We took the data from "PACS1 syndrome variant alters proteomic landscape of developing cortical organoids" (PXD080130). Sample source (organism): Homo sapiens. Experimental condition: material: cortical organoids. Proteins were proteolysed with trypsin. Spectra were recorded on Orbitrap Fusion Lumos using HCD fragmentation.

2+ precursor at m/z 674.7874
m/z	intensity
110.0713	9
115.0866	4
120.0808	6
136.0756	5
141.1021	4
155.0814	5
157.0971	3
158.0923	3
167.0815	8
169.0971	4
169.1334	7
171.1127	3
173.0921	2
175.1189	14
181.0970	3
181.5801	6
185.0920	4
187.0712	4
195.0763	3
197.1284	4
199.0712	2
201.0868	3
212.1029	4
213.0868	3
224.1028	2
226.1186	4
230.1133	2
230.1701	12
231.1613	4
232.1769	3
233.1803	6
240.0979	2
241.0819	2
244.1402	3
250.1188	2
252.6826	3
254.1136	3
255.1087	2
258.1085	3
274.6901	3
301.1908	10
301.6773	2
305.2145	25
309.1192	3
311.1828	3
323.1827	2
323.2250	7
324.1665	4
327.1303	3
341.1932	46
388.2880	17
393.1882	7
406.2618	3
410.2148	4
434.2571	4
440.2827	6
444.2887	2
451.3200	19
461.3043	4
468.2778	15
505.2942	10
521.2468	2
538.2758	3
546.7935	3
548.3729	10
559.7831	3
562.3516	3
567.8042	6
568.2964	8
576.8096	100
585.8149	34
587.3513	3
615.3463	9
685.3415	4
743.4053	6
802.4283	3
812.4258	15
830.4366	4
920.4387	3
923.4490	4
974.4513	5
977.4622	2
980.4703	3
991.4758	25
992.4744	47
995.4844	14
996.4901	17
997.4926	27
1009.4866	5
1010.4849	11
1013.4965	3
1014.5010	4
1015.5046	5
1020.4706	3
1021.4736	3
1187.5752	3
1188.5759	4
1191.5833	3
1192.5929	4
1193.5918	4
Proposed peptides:
1. [TMTpro]-YFQS[Phospho]PS[Phospho]R 99%
Modifications: a TMTpro tag on the N-terminus, phosphorylation on S4 and phosphorylation on S6
Chemical formula: C48[13C]7H84N12[15N]2O21P2
Monoisotopic mass: 1347.5586 Da
Matched intensity: 20%
Cleavages seen: 4 of 6
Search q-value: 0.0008
Protein match: Serine/arginine-rich splicing factor 7 (SRSF7, Q16629)
Location: 189-195
Neutral mass: 1347.560 Da
Residues the ladder does not order: S4-S6
Fragment ions: 341.1932 -> y3-H3PO4; 305.2145 -> whole tag; 812.4258 -> b4-H3PO4; 468.2778 -> b1; 175.1189 -> y1; 615.3463 -> b2; 743.4053 -> b3; 440.2827 -> a1; 120.0808 -> imm F; 136.0756 -> imm Y; 587.3513 -> a2; 158.0923 -> y1-NH3; 244.1402 -> y2-H3PO4